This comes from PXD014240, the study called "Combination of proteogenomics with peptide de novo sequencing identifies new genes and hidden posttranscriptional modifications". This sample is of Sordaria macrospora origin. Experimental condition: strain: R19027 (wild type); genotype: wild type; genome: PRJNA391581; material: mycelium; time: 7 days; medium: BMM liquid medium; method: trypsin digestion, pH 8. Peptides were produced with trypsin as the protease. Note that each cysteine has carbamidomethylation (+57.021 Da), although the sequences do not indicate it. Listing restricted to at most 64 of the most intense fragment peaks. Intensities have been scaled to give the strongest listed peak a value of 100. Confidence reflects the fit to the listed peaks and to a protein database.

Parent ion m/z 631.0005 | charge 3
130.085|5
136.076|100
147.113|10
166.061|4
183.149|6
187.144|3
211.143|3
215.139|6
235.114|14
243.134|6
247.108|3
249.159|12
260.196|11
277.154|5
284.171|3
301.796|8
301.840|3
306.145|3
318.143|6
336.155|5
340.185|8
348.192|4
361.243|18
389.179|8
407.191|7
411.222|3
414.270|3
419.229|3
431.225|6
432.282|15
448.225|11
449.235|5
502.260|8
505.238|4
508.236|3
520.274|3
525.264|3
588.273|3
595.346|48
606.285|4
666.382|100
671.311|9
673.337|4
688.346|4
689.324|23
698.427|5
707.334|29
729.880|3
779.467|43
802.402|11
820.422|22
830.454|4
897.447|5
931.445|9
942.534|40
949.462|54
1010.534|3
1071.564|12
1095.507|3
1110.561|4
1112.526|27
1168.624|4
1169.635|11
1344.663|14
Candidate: GGFKDTTLEYLAYATLK
Certainty: near certain
Molecular formula: C88H135N19O27 | Backbone bonds with an ion: 12 of 16 | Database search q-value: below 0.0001 | Protein match: 3-ketoacyl-CoA thiolase (SMACR_07268, A0A8S8ZS70) | Neutral mass: 1889.980 Da
Peak annotations:
130.085|5 "y1-NH3"
136.076|100 "imm. Y"
147.113|10 "y1"
166.061|4 "unknown"
183.149|6 "unknown"
187.144|3 "internal-TL-CO"
211.143|3 "unknown"
215.139|6 "internal-TL"
235.114|14 "unknown"
243.134|6 "internal-LE"
247.108|3 "unknown"
249.159|12 "internal-YL-CO"
260.196|11 "y2"
277.154|5 "internal-YL"
284.171|3 "unknown"
301.796|8 "unknown"
301.840|3 "unknown"
306.145|3 "internal-AYA"
318.143|6 "internal-YAT-H2O"
336.155|5 "internal-YAT"
340.185|8 "unknown"
348.192|4 "internal-YLA"
361.243|18 "y3"
389.179|8 "unknown"
407.191|7 "internal-AYAT"
411.222|3 "unknown"
414.270|3 "y4-H2O"
419.229|3 "internal-LAYA"
431.225|6 "unknown"
432.282|15 "y4"
448.225|11 "unknown"
449.235|5 "unknown"
502.260|8 "unknown"
505.238|4 "b5"
508.236|3 "unknown"
520.274|3 "unknown"
525.264|3 "unknown"
588.273|3 "b6-H2O"
595.346|48 "y5"
606.285|4 "b6"
666.382|100 "y6"
671.311|9 "unknown"
673.337|4 "unknown"
688.346|4 "unknown"
689.324|23 "b7-H2O"
698.427|5 "unknown"
707.334|29 "b7"
729.880|3 "unknown"
779.467|43 "y7"
802.402|11 "b8-H2O"
820.422|22 "b8"
830.454|4 "unknown"
897.447|5 "unknown"
931.445|9 "b9-H2O"
942.534|40 "y8"
949.462|54 "b9"
1010.534|3 "unknown"
1071.564|12 "y9"
1095.507|3 "b10-NH3"
1110.561|4 "unknown"
1112.526|27 "b10"
1168.624|4 "unknown"
1169.635|11 "unknown"
1344.663|14 "unknown"